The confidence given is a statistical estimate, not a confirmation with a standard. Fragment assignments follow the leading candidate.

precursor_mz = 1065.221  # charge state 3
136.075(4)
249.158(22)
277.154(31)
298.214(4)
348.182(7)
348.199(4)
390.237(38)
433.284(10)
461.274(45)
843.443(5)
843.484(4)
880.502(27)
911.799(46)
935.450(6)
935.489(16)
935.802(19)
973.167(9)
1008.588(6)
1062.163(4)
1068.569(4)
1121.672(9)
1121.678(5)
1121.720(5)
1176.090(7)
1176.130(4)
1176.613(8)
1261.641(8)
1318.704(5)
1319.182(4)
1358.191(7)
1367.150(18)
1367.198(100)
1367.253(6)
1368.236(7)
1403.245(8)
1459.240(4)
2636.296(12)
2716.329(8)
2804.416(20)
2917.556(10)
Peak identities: 880.502 = y8, 1008.588 = y9, 1121.678 = y10, 1068.569 = y21 2+, 1176.090 = y23 2+, 2636.296 = y26, 1318.704 = y26 2+, 1367.198 = y27 2+, 2804.416 = y28, 2917.556 = y29, 1459.240 = y29 2+, 973.167 = y29 3+, 277.154 = b2, 390.237 = b3, 461.274 = b4, 843.443 = b8, 2716.329 = y27-NH3, 1358.191 = y27-H2O 2+, 249.158 = a2, 433.284 = a4, 298.214 = internal-IIA, 136.075 = Y immonium
Rank 1: YIIAPN[Deamidated]GLSQGDVVESGANADIKPGNNLPLR
Match confidence: 60%
Other contenders: another sequence or form, probability 40%

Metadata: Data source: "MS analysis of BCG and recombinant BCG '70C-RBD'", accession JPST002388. The peptides come from proteins digested with trypsin. Instrument for these spectra: TripleTOF 5600.